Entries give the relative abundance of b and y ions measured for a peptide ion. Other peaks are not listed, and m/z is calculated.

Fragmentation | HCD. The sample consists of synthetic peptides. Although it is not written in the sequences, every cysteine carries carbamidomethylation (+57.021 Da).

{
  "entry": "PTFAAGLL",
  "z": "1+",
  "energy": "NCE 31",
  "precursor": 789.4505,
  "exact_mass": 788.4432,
  "mzs": [199.108, 346.176, 417.213, 488.250, 545.272, 591.350, 658.356],
  "intensities": [9, 43, 76, 54, 66, 16, 100],
  "ann": ["b2", "b3", "b4", "b5", "b6", "y6", "b7"]
}

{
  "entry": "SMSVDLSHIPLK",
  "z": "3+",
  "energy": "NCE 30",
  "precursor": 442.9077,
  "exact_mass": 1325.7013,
  "mzs": [147.113, 219.080, 260.197, 304.200, 306.112, 347.716, 357.250, 404.258, 461.771, 470.334, 511.306, 554.822, 607.393, 620.342, 694.425, 807.509, 922.536],
  "intensities": [42, 35, 16, 2, 3, 8, 100, 12, 38, 19, 16, 49, 11, 4, 41, 20, 66],
  "ann": ["y1", "b2", "y2", "y5(2+)", "b3", "y6(2+)", "y3", "y7(2+)", "y8(2+)", "y4", "y9(2+)", "y10(2+)", "y5", "y11(2+)", "y6", "y7", "y8"]
}

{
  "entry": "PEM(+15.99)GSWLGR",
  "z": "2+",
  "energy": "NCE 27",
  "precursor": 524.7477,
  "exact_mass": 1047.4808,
  "mzs": [175.119, 227.103, 232.140, 345.224, 374.138, 411.700, 431.159, 476.221, 518.192, 531.304, 618.336, 675.357, 704.271, 817.355, 822.393, 951.435],
  "intensities": [6, 76, 25, 16, 30, 8, 3, 10, 3, 19, 13, 70, 3, 3, 100, 49],
  "ann": ["y1", "b2", "y2", "y3", "b3", "y7(2+)", "b4", "y8(2+)", "b5", "y4", "y5", "y6", "b6", "b7", "y7", "y8"]
}

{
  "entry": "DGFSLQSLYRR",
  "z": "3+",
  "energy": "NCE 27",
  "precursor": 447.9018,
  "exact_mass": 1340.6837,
  "mzs": [173.056, 175.119, 320.124, 347.703, 411.733, 468.275, 511.791, 585.325, 613.836],
  "intensities": [4, 2, 2, 2, 10, 19, 100, 24, 7],
  "ann": ["b2", "y1", "b3", "y5(2+)", "y6(2+)", "y7(2+)", "y8(2+)", "y9(2+)", "y10(2+)"]
}